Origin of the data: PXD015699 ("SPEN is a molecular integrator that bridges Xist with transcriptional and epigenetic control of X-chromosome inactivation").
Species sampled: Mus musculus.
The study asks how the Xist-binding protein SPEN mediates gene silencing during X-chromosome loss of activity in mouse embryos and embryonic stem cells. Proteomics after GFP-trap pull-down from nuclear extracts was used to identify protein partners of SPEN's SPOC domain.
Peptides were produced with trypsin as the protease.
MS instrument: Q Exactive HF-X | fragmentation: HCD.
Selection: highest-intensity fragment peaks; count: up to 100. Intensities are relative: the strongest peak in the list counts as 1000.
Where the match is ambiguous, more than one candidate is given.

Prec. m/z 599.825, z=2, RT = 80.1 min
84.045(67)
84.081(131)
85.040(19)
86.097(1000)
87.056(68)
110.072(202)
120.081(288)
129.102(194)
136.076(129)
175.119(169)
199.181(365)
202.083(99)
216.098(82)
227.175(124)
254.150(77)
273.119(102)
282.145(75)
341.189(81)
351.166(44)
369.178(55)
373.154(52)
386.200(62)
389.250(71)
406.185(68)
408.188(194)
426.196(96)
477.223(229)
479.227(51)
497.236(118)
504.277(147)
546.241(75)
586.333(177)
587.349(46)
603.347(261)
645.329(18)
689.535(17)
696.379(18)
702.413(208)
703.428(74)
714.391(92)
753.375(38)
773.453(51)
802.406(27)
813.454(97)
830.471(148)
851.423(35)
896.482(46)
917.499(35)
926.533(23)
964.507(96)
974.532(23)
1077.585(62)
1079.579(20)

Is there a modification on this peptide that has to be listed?
Yes, this peptide carries cyclisation to pyroglutamate on the N-terminus.

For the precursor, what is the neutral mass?
Applying (m/z − 1.00728) × 2 yields 1197.635 Da.

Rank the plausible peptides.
{"(pyro)-QGLSGAVVDLTR": "confident, 99%"}

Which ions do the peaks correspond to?
86.10 L/I immonium; 603.35 y5; 702.41 y6; 408.19 b5-H2O; 175.12 y1; 830.47 y8; 504.28 y4; 497.24 b6; 813.45 y8-NH3; 426.20 b5; 216.10 SGA internal; 254.15 a3; 282.15 b3; 389.25 y3; 84.05 a1; 369.18 b4; 773.45 y7; 479.23 b6-H2O; 351.17 b4-H2O; 917.50 y9

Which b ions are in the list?
b3, b4, b5 and b6.